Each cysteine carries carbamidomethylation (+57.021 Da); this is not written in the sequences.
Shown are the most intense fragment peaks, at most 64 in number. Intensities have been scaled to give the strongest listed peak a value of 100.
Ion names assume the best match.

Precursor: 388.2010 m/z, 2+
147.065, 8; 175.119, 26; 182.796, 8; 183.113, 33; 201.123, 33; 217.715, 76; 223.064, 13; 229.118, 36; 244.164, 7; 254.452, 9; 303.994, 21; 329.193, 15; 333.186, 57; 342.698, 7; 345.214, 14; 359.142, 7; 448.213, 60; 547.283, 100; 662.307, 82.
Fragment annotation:
y1: 175.119
a2: 201.123
b2: 229.118
y3: 333.186
y4: 448.213
y5: 547.283
y6: 662.307
Proposed peptide: LDVDSAR
Conf.: near certain
Other candidates: none found
Formula: C31H54N10O13; Monoisotopic mass: 774.3872 Da; Error: +0.3 ppm; Share of listed intensity explained: 64%; Bonds covered: 5 of 6; Protein match: 4-trimethylaminobutyraldehyde dehydrogenase B (aldh9a1b, Q802W2); Taxon: Danio rerio; Neutral mass: 774.387 Da

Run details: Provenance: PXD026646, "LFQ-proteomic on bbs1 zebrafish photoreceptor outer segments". Biological source: Danio rerio. Proteins were cut into peptides with trypsin. For these measurements the instrument was Q Exactive HF and fragmentation was done by HCD.